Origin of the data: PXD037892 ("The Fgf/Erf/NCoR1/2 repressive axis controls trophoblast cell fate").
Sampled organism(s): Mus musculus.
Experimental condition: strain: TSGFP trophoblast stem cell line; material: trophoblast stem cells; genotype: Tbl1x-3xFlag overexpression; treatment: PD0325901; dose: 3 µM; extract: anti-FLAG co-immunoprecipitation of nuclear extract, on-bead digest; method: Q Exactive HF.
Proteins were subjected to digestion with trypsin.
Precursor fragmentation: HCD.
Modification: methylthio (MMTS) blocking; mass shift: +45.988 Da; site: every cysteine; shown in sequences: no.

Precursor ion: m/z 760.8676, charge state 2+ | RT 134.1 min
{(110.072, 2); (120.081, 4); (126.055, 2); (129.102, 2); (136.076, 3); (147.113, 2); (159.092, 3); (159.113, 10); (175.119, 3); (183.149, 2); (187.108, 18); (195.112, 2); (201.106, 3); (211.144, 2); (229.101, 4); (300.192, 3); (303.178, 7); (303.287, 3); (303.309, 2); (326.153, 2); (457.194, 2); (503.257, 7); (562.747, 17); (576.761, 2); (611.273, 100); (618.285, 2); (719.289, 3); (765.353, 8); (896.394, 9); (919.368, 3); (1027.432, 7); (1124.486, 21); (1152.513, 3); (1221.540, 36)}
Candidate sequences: {"SVIPPMMFDAEQR": "confident, 99%"}
PTMs: none
Chemical formula: C66H105N17O20S2
Share of listed intensity explained: 91%
Bond coverage: 10 of 12
From protein: Nuclear receptor corepressor 1 (Ncor1, Q60974)
Organism: Mus musculus
Precursor neutral mass: 1519.721 Da
Specificity: one end was not made by the enzyme
Order not shown by the fragments: S1-V2, A10-E11
Fragment matches: 175.119 [y1]; 303.178 [y2]; 503.257 [y4]; 618.285 [y5]; 765.353 [y6]; 896.394 [y7]; 1027.432 [y8]; 1124.486 [y9]; 562.747 [y9(2+)]; 1221.540 [y10]; 611.273 [y10(2+)]; 187.108 [b2]; 300.192 [b3]; 159.113 [a2]; 183.149 [int IP-CO]; 195.112 [int PP]; 201.106 [int PM-CO]; 211.144 [int IP]; 229.101 [int PM]; 326.153 [int PPM]; 457.194 [int PPMM]; 719.289 [int PPMMFD]; 120.081 [imm. F]